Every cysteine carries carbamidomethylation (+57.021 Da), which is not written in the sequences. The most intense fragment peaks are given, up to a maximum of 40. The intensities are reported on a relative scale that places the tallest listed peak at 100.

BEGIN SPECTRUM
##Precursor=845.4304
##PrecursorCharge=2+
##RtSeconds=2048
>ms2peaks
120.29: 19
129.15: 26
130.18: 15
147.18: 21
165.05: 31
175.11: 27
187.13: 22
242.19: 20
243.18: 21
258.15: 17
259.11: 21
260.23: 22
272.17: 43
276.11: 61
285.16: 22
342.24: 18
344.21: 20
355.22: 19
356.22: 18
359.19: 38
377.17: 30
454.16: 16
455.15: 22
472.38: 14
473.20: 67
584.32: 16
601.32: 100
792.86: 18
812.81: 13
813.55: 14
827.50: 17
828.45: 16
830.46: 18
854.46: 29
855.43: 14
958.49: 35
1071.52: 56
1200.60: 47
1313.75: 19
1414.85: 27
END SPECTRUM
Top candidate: FQTIELQNDKPNSR
Confidence: high
Close rivals: none close
Modifications: none; Elemental formula: C72H116N22O25; Calculated mass: 1688.8482 Da; Precursor mass error: -1.2 ppm; Share of listed intensity explained: 56%; Backbone bonds with an ion: 9 of 13; From protein: Serine/threonine-protein phosphatase 2A regulatory subunit B'' subunit alpha (PPP2R3A, Q06190); Protein's organism: Homo sapiens; Precursor neutral mass: 1688.846 Da; Residues whose order the peaks leave open: F1-Q2, N8-D9, P11-S13
Fragment matches:
  175.11 y1
  258.15 b2-H2O
  259.11 b2-NH3
  276.11 b2
  359.19 b3-H2O
  377.17 b3
  455.15 y4-H2O
  472.38 b4-H2O
  473.20 y4
  584.32 y5-NH3
  601.32 y5
  830.46 y7
  958.49 y8
  1071.52 y9
  1200.60 y10
  1313.75 y11
  1414.85 y12

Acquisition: Species sampled: Homo sapiens. Peptides were produced with trypsin as the protease. These are HCD spectra acquired on Q Exactive HF. Fragments were measured at unit resolution, so match them within 0.5 m/z.